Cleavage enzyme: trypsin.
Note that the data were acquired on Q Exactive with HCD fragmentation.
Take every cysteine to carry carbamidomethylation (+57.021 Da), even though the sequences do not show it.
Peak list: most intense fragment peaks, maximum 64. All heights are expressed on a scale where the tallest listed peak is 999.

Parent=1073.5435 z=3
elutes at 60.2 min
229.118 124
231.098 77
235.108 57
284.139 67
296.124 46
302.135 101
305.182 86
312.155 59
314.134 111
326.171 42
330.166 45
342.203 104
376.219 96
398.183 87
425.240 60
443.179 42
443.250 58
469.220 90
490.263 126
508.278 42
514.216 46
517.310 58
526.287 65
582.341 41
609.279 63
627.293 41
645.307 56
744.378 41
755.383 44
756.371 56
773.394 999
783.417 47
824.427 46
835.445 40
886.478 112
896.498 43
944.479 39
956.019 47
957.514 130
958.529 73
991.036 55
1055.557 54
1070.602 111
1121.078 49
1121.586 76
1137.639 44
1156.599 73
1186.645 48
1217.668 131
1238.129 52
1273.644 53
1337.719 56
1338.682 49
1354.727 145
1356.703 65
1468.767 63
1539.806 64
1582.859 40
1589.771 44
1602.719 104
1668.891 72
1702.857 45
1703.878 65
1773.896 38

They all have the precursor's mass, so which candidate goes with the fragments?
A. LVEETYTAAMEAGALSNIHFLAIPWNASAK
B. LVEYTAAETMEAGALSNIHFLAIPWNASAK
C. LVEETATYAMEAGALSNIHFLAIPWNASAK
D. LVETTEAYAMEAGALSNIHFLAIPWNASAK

D fits best. Per candidate, the matched b and y ions number 15 for A, 14 for B, 17 for C and 19 for D.

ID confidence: confident, 99%
Marked peaks:
y3	305.182
y4	376.219
y5	490.263
y7	773.394
y8	886.478
y9	957.514
y10	1070.602
y11	1217.668
y12	1354.727
y15	1668.891
y19^2+	991.036
y20^2+	1055.557
y21^2+	1121.078
y22^2+	1156.599
y23^2+	1238.129
y24^2+	1273.644
b3	342.203
b4	443.250
b7	744.378
y7-18	755.383
y7-17	756.371
b4-18	425.240
b5-18	526.287
int(VE)	229.118
int(ET)	231.098
int(AY)	235.108
int(PW)	284.139
int(TEA)	302.135
int(VET-18)	312.155
int(VET)	330.166
int(PWN)	398.183
int(PWNA)	469.220
y21^2+ iso1	1121.586